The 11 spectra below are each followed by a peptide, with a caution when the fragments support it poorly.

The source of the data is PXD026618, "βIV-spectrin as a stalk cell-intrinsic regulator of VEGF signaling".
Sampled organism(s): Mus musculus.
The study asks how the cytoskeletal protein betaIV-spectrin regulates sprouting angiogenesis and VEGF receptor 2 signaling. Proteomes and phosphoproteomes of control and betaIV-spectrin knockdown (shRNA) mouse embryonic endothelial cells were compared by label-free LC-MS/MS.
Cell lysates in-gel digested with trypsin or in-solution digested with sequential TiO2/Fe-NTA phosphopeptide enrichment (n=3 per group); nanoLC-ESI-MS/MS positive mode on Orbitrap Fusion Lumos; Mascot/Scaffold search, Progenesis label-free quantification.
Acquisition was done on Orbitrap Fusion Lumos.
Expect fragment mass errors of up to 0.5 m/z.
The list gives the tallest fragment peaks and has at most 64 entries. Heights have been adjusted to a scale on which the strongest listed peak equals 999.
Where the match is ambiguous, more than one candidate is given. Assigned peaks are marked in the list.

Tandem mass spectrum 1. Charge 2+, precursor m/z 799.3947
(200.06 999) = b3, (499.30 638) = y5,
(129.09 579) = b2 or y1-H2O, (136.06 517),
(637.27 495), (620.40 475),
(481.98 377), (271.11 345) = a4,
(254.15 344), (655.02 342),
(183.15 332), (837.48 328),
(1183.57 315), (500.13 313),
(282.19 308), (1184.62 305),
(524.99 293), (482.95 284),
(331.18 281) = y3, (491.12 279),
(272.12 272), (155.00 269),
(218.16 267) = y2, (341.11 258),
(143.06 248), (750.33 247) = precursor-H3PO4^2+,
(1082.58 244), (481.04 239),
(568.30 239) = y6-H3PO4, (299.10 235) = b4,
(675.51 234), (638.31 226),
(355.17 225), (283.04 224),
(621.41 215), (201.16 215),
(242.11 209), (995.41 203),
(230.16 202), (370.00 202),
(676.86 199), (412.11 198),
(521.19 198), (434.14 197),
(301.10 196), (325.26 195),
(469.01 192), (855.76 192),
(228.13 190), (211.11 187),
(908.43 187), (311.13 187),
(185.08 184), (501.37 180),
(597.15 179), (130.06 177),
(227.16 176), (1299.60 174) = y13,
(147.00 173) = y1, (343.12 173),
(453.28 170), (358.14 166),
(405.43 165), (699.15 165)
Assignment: AGAVTSSASLSS(ph)PALAK
How sure: moderate
Also possible: AGAVTSSASLS(ph)SPALAK - very weak
Positional isomers that this scan does not fully resolve.

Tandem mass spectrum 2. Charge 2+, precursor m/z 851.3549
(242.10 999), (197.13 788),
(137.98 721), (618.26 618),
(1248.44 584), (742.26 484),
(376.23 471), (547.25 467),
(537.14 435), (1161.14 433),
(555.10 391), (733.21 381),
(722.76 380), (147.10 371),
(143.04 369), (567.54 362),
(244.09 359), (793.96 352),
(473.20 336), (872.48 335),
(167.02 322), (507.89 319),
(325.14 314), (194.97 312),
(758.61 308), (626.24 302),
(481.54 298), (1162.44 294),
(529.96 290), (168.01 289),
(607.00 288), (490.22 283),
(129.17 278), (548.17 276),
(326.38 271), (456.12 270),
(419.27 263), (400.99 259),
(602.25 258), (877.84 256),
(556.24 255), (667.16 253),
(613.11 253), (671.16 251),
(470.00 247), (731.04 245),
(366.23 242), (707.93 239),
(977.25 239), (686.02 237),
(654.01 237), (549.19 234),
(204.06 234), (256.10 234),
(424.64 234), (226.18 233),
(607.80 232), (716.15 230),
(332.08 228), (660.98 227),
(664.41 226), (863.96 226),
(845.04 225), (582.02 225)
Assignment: no reliable match

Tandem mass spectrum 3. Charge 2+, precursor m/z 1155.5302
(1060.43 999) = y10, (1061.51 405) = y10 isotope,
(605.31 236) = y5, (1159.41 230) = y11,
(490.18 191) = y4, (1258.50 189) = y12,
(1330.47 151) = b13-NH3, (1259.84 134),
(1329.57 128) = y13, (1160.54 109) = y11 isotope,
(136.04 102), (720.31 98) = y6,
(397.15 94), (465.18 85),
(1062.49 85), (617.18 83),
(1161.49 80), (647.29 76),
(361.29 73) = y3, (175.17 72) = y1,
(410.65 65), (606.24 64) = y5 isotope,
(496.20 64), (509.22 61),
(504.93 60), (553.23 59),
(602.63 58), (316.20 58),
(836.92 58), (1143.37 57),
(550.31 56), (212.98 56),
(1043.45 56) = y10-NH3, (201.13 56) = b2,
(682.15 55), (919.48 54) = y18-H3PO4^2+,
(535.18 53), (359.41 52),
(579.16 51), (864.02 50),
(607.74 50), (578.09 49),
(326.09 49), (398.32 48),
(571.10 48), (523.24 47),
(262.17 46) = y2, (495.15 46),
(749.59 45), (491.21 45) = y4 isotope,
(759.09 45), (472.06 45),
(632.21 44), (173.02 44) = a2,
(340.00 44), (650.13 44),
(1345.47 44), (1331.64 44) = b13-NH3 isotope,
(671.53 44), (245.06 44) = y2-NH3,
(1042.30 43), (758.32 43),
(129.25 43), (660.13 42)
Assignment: SISSS(ph)NPDLAVVPGSVDDEVSR
How sure: weak
Also possible: SIS(ph)SSNPDLAVVPGSVDDEVSR - very weak; SISS(ph)SNPDLAVVPGSVDDEVSR - very weak
Positional isomers that this scan does not fully resolve.

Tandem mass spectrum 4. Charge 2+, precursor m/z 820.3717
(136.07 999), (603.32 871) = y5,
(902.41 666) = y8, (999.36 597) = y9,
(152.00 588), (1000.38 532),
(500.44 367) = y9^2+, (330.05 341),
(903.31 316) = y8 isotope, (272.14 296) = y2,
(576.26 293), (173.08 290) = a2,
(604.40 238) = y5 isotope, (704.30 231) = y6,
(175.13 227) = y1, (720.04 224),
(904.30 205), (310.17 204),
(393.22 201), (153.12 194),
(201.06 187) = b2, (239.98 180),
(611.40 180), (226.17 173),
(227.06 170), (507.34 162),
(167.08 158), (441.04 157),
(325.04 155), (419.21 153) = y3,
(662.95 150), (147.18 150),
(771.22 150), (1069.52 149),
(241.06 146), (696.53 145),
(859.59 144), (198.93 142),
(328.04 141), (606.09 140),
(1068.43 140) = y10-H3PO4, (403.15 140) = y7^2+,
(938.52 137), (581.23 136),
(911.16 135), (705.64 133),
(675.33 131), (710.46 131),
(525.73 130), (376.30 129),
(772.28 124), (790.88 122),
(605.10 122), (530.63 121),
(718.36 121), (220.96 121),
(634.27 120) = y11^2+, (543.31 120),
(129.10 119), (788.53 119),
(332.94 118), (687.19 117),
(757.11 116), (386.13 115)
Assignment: LSGDTS(ph)PPTTPSFPR
How sure: very strong
Also possible: nothing close
Precursor error: -0.1 ppm

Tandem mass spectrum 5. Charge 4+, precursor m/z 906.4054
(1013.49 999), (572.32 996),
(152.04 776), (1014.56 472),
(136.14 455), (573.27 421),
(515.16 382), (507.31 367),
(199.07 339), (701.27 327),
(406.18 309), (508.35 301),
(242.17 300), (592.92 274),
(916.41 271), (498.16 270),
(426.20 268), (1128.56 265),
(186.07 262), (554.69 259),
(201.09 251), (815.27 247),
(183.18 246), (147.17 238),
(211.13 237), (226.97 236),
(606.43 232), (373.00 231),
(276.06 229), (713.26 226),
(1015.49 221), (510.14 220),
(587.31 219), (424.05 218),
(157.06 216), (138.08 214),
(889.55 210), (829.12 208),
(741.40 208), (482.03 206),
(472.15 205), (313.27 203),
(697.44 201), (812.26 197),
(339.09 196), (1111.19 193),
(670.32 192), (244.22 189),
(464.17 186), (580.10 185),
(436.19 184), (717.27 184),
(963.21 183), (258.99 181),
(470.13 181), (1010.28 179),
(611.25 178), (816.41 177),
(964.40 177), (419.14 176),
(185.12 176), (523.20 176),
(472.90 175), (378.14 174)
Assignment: unassigned

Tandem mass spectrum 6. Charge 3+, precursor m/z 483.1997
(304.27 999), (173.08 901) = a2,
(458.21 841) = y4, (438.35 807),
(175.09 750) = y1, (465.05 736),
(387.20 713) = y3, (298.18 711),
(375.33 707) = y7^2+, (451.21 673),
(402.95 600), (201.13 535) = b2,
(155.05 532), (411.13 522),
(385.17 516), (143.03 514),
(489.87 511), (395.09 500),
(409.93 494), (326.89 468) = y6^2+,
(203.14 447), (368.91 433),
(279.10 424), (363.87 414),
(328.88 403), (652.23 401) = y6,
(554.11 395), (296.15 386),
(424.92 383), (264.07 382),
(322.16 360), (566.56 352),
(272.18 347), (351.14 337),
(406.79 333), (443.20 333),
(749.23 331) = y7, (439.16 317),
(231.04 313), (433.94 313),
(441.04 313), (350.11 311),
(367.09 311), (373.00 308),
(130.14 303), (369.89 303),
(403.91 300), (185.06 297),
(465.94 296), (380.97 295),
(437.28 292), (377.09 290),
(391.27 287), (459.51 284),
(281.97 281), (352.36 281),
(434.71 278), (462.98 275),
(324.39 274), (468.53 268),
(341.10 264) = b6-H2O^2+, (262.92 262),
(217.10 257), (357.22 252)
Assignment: AETETS(ph)PGHAPDR
How sure: moderate
Also possible: AET(ph)ETSPGHAPDR - very weak; AETET(ph)SPGHAPDR - very weak
Positional isomers that this scan does not fully resolve.

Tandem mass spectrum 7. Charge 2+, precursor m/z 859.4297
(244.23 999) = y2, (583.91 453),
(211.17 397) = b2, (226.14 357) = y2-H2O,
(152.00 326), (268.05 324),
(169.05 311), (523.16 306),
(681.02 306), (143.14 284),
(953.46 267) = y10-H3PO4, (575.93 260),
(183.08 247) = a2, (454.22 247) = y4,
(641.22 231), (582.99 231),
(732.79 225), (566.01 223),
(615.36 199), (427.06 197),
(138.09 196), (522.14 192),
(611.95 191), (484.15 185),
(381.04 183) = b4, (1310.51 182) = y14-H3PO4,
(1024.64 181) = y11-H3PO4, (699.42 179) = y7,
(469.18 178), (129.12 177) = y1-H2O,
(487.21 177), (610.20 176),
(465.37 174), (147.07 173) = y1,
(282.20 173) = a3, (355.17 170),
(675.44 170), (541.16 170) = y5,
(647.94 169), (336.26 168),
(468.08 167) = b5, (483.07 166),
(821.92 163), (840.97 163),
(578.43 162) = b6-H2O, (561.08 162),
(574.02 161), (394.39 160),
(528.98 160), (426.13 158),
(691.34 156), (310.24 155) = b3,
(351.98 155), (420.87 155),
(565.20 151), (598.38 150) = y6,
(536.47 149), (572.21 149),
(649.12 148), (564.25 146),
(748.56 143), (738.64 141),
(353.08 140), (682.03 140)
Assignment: LPVASQAS(ph)QGTGSPIPK
How sure: moderate
Also possible: LPVASQASQGT(ph)GSPIPK - very weak; LPVASQASQGTGS(ph)PIPK - very weak
Positional isomers that this scan does not fully resolve.

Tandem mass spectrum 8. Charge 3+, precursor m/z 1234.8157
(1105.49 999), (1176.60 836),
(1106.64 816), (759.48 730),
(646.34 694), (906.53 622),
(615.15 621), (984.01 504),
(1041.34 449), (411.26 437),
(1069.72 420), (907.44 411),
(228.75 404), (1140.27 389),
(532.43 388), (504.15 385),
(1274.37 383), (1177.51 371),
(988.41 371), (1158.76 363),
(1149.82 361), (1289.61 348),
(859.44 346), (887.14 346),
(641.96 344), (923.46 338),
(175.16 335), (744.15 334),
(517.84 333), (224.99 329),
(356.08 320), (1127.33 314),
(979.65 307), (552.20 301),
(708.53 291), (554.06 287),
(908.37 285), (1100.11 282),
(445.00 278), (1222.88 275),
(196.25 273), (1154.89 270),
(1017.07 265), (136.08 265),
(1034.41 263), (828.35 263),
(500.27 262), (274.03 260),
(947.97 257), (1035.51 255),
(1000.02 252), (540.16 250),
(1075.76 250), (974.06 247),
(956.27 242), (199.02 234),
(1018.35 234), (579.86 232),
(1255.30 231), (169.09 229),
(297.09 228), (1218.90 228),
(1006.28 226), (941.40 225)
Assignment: no confident match

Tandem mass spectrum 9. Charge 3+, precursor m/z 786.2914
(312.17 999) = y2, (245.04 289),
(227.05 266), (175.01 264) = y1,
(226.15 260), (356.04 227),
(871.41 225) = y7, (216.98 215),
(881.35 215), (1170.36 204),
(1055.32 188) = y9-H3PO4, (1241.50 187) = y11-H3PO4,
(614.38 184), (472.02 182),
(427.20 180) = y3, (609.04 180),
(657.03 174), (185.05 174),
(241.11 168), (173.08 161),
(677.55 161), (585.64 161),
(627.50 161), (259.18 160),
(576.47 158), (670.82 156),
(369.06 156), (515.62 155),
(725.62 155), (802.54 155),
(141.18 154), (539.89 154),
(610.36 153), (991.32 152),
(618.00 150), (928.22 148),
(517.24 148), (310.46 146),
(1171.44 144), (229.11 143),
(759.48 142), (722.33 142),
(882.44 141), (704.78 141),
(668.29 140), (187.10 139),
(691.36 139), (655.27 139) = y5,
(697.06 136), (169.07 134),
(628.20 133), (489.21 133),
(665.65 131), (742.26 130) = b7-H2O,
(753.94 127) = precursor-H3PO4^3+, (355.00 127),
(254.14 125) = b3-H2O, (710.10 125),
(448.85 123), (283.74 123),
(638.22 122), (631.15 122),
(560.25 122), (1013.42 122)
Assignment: GTLDEEDEEADS(ph)DTDDIDHR
How sure: weak
Also possible: GT(ph)LDEEDEEADSDTDDIDHR - weak
Positional isomers that this scan does not fully resolve.

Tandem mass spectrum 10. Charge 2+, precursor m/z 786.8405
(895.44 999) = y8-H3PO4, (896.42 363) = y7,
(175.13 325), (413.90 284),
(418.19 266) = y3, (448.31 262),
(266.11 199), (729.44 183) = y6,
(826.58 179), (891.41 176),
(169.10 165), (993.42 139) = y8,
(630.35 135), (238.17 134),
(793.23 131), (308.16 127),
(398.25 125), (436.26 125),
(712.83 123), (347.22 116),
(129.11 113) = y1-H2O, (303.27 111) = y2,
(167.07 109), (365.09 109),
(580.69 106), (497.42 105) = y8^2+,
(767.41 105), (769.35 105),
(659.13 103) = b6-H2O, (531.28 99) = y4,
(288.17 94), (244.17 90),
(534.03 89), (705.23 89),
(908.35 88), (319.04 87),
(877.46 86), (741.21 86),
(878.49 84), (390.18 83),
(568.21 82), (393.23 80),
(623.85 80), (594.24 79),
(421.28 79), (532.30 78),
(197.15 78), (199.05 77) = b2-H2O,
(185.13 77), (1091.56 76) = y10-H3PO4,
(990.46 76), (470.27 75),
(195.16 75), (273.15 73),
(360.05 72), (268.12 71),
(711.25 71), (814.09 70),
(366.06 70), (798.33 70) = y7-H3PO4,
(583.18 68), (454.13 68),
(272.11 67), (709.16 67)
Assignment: ESS(ph)PVPS(ph)PTLDRK
How sure: weak
Also possible: ES(ph)SPVPS(ph)PTLDRK - very weak
Positional isomers that this scan does not fully resolve.

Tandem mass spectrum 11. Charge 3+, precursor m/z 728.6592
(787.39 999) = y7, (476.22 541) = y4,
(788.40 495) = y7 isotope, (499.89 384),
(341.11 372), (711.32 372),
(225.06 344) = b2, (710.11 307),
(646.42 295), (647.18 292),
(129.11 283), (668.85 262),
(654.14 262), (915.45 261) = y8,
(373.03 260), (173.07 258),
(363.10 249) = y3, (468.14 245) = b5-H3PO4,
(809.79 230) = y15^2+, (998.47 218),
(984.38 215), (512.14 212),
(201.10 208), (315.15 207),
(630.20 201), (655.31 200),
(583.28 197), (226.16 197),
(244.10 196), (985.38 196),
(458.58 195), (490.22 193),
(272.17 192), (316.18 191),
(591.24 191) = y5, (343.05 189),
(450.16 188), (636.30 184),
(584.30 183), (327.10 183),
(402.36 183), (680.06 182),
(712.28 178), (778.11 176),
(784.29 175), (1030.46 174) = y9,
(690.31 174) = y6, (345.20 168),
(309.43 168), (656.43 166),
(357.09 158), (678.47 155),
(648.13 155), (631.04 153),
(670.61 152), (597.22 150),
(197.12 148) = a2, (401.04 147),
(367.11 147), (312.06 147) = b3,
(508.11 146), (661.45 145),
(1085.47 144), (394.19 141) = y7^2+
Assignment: HSSSS(ph)PVSGTM(ox)DKPVDLSTR
How sure: weak
Also possible: HSSS(ph)SPVSGTM(ox)DKPVDLSTR - very weak; HSS(ph)SSPVSGTM(ox)DKPVDLSTR - very weak; HSSSSPVS(ph)GTM(ox)DKPVDLSTR - very weak
Positional isomers that this scan does not fully resolve.